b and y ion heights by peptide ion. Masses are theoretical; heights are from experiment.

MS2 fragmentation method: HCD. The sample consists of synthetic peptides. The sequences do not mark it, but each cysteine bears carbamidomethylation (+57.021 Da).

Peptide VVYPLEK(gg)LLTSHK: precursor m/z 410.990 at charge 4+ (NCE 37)
147.113 -- 230 "y1"
199.144 -- 670 "b2"
284.172 -- 710 "y2"
362.207 -- 190 "b3"
371.204 -- 500 "y3"
459.260 -- 150 "b4"
470.782 -- 70 "y7^2+"
472.251 -- 1000 "y4"
585.336 -- 750 "y5"
640.372 -- 100 "y10^2+"
698.420 -- 430 "y6"
940.557 -- 120 "y7"
1069.600 -- 160 "y8"
1182.684 -- 50 "y9"

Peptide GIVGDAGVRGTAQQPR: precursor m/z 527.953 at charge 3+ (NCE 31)
171.113 -- 144 "b2"
175.119 -- 21 "y1"
270.181 -- 21 "b3"
272.172 -- 21 "y2"
457.252 -- 10 "y8^2+"
528.289 -- 113 "y4"
535.297 -- 72 "y10^2+"
570.815 -- 464 "y11^2+"
599.326 -- 10 "y5"
628.329 -- 155 "y12^2+"
656.839 -- 1000 "y13^2+"
669.357 -- 10 "b8"
706.374 -- 598 "y14^2+"
757.395 -- 21 "y7"

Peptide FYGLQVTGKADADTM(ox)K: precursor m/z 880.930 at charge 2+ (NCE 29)
147.113 -- 50 "y1"
294.148 -- 230 "y2"
311.139 -- 270 "b2"
368.160 -- 890 "b3"
395.196 -- 470 "y3"
481.245 -- 220 "b4"
510.223 -- 50 "y4"
581.260 -- 240 "y5"
609.303 -- 320 "b5"
640.811 -- 170 "y12^2+"
696.287 -- 150 "y6"
697.353 -- 190 "y13^2+"
708.372 -- 280 "b6"
725.864 -- 810 "y14^2+"
767.324 -- 230 "y7"
807.396 -- 280 "y15^2+"
809.419 -- 70 "b7"
895.419 -- 60 "y8"
952.440 -- 450 "y9"
1053.488 -- 1000 "y10"
1065.573 -- 60 "b10"
1152.557 -- 570 "y11"
1180.600 -- 210 "b11"
1280.615 -- 310 "y12"
1366.664 -- 280 "b13"
1450.721 -- 80 "y14"

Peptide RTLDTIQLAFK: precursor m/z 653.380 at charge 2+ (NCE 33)
147.113 -- 690 "y1"
258.156 -- 20 "b2"
294.181 -- 1000 "y2"
350.703 -- 280 "b6^2+"
365.218 -- 410 "y3"
371.240 -- 40 "b3"
414.732 -- 410 "b7^2+"
471.274 -- 240 "b8^2+"
478.302 -- 190 "y4"
486.267 -- 460 "b4"
506.793 -- 60 "b9^2+"
587.315 -- 480 "b5"
606.361 -- 60 "y5"
700.399 -- 520 "b6"
719.445 -- 10 "y6"
820.493 -- 100 "y7"
828.457 -- 1000 "b7"
935.520 -- 20 "y8"
941.541 -- 350 "b8"
1012.579 -- 780 "b9"
1048.604 -- 10 "y9"
1149.651 -- 20 "y10"
1159.647 -- 210 "b10"

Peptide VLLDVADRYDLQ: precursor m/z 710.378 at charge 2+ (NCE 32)
213.160 -- 1000 "b2"
326.244 -- 70 "b3"
979.484 -- 390 "y8"
1094.511 -- 610 "y9"
1207.595 -- 850 "y10"
1320.679 -- 110 "y11"

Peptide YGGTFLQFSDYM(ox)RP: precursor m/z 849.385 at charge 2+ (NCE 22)
272.172 -- 200 "y2"
379.161 -- 200 "b4"
419.207 -- 100 "y3"
526.230 -- 200 "b5"
582.270 -- 200 "y4"
639.314 -- 400 "b6"
697.297 -- 200 "y5"
739.343 -- 100 "y12^2+"
767.372 -- 300 "b7"
784.329 -- 800 "y6"
791.853 -- 800 "b13^2+"
914.441 -- 200 "b8"
931.398 -- 1000 "y7"
1059.456 -- 800 "y8"
1116.500 -- 100 "b10"
1172.541 -- 500 "y9"
1319.609 -- 200 "y10"

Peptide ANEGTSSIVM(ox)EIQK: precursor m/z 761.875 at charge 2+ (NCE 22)
147.113 -- 350 "y1"
186.087 -- 370 "b2"
275.171 -- 260 "y2"
315.130 -- 320 "b3"
473.199 -- 290 "b5"
517.298 -- 350 "y4"
560.231 -- 210 "b6"
604.813 -- 180 "y11^2+"
664.333 -- 680 "y5"
669.334 -- 1000 "y12^2+"
763.402 -- 860 "y6"
859.416 -- 180 "b9"
876.486 -- 510 "y7"
963.518 -- 930 "y8"
1050.550 -- 990 "y9"
1208.619 -- 660 "y11"